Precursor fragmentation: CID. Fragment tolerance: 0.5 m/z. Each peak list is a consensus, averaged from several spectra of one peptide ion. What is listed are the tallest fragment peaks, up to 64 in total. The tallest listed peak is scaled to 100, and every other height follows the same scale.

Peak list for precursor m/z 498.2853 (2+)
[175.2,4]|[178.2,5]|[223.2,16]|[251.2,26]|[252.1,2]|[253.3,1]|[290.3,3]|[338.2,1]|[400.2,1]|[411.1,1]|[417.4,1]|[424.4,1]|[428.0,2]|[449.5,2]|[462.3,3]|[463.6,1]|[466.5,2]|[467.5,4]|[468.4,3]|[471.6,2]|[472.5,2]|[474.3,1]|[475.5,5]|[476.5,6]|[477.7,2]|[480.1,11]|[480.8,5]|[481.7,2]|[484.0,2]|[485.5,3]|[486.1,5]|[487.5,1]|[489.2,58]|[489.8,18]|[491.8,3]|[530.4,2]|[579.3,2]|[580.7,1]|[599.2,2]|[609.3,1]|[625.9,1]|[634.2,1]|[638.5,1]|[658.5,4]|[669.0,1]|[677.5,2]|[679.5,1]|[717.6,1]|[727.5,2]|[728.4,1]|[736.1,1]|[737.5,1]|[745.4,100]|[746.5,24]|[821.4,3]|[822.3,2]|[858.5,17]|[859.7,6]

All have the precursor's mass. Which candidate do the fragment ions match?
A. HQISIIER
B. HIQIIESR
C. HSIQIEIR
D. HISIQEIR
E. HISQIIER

Best fit: E

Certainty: firm, 99%
Ion assignments:
mz,ion
175.2,y1 +R
530.4,y4 +IIE
658.5,y5 +Q
745.4,y6 +S
858.5,y7 +I
251.2,b2 +HI
579.3,b5 +SQI
821.4,b7 +IE
727.5,y6-H2O
223.2,a2
489.2,p-H2O++
746.5,y6 iso1
822.3,b7 iso1